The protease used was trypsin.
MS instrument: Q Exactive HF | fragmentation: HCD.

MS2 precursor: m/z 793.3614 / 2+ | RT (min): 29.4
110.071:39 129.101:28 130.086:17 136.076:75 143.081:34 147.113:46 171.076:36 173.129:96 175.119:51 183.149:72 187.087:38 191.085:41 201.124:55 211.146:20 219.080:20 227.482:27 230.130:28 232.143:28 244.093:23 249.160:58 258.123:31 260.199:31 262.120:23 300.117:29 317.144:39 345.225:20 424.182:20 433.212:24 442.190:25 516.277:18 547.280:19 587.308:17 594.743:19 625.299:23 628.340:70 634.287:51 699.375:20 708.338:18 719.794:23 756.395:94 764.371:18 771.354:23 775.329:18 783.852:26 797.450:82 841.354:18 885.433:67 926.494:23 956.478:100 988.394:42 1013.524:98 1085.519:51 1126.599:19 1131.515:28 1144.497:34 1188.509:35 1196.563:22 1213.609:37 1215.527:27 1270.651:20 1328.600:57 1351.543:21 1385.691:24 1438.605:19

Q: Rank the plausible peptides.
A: AWDQEAEGAGPELGR
Est. probability: 99%
Alternatives: none

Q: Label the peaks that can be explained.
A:
175.119: y1
230.130: a2
232.143: y2
258.123: b2
345.225: y3
628.340: y6
699.375: y7
756.395: y8
885.433: y9
956.478: y10
1085.519: y11
1196.563: y12-NH3
1328.600: y13

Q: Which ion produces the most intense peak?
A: The m/z 956.478 peak is y10, meaning the last 10 residues (AEGAGPELGR), charge 1+.

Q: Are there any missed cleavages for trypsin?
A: No.